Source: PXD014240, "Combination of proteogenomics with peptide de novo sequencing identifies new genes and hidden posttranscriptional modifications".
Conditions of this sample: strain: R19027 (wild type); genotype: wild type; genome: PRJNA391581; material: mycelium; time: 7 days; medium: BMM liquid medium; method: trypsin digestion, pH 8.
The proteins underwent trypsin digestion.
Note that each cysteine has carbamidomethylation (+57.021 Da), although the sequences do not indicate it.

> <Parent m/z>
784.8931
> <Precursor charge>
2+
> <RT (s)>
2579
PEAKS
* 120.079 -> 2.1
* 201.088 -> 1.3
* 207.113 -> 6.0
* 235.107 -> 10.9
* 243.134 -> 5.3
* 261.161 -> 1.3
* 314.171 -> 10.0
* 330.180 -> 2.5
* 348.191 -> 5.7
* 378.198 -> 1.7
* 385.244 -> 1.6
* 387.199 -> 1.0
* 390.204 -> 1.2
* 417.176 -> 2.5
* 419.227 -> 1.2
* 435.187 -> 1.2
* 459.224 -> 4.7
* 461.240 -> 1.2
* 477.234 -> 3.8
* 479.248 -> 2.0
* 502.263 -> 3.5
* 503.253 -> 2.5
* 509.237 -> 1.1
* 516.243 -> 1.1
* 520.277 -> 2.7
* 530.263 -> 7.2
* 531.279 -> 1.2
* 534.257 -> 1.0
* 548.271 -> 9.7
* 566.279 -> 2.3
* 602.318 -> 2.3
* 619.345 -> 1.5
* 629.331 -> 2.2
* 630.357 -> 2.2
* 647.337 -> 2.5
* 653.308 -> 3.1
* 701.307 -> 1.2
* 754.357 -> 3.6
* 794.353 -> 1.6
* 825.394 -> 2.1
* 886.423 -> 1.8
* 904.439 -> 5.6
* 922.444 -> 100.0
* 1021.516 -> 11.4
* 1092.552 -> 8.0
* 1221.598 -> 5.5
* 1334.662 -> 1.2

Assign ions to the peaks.
120.079 [imm. F], 201.088 [int. EA], 207.113 [a2], 235.107 [b2], 243.134 [int. LE], 261.161 [int. FL], 314.171 [int. LEA], 330.180 [b3-H2O], 348.191 [b3], 378.198 [y4], 390.204 [int. FLE], 459.224 [b4-H2O], 461.240 [y5-H2O], 477.234 [b4], 479.248 [y5], 520.277 [a5], 530.263 [b5-H2O], 548.271 [b5], 566.279 [y6], 619.345 [a6], 629.331 [b6-H2O], 647.337 [b6], 653.308 [y7], 754.357 [y8], 825.394 [y9], 904.439 [y10-H2O], 922.444 [y10], 1021.516 [y11], 1092.552 [y12], 1221.598 [y13]

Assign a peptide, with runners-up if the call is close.
SFLEAVPATSSTSSGK, probability 99%

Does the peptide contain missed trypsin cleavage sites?
None.

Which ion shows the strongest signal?
The peak at m/z 922.444 is assigned to y10, which represents the last 10 residues (PATSSTSSGK), charge 1+.

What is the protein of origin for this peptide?
Uncharacterized protein (SMACR_07792, A0A8S8ZM22), residues 273 to 288.

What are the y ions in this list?
y4, y5, y6, y7, y8, y9, y10, y11, y12 and y13.